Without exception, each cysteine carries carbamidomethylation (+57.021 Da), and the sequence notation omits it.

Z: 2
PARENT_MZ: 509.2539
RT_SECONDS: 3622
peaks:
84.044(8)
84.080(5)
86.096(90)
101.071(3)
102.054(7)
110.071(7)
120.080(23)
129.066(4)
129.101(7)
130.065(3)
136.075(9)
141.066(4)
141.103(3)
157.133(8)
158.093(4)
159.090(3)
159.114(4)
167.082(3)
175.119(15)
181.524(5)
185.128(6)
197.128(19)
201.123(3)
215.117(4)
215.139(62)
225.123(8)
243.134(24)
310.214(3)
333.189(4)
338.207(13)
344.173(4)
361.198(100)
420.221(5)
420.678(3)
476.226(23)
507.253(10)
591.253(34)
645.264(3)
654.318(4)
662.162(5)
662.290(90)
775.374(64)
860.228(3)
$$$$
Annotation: 84.04 immonium E-H2O | 86.10 immonium L/I | 102.05 a1 | 157.13 LA-CO internal | 158.09 y1-NH3 | 159.09 immonium W | 175.12 y1 | 185.13 LA internal | 215.14 a2 | 225.12 b2-H2O | 243.13 b2 | 338.21 b3-H2O | 344.17 y2-NH3 | 361.20 y2 | 476.23 y3 | 591.25 y4 | 645.26 y5-NH3 | 662.29 y5 | 775.37 y6
Match: ELLADDWR [0.99]
Mods: none | Molecular formula: C45H68N12O15 | Theoretical neutral mass: 1016.4927 Da | Mass error: +0.5 ppm | Cleavages seen: 6 of 7 | Protein match: AMP-binding enzyme domain-containing protein (TGME49_310080, A0A125YRV0) | Position in protein: 363-370

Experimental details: Organism(s): Toxoplasma gondii ME49. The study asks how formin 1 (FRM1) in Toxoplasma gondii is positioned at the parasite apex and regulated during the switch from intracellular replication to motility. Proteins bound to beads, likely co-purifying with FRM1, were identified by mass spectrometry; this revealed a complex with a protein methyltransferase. Sample details: strain: ME49; extract: in-gel tryptic digest. The sample was digested using trypsin. The instrument used was Orbitrap Eclipse.